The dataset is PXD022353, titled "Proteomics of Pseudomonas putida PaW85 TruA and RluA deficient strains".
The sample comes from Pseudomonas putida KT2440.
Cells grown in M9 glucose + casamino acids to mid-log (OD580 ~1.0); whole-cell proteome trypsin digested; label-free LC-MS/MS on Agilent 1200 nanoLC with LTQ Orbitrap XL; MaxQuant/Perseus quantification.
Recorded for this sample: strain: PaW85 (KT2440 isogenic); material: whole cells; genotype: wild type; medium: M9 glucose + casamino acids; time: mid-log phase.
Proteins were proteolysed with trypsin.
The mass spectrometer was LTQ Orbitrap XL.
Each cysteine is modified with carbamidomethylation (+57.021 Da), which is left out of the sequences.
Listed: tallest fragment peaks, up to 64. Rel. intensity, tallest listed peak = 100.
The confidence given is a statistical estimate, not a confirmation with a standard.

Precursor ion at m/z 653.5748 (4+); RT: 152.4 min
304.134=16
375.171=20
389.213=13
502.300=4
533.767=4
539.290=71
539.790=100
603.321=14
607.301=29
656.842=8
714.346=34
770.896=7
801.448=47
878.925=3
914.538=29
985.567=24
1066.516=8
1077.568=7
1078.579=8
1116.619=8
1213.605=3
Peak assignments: 603.321: y5, 1066.516: y9, 533.767: y9^2, 1213.605: y10, 607.301: y10^2, 656.842: y11^2, 714.346: y12^2, 770.896: y13^2, 878.925: y15^2
Possible peptides:
  GKGDIAGANADTLDVFGDYKSNLNR (0.90)
Chemical formula: C111H175N33O40
Calculated mass: 2610.2674 Da
Mass error: +1.0 ppm
Matched intensity: 24%
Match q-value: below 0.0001
Taxon: Pseudomonas putida
Neutral mass: 2610.270 Da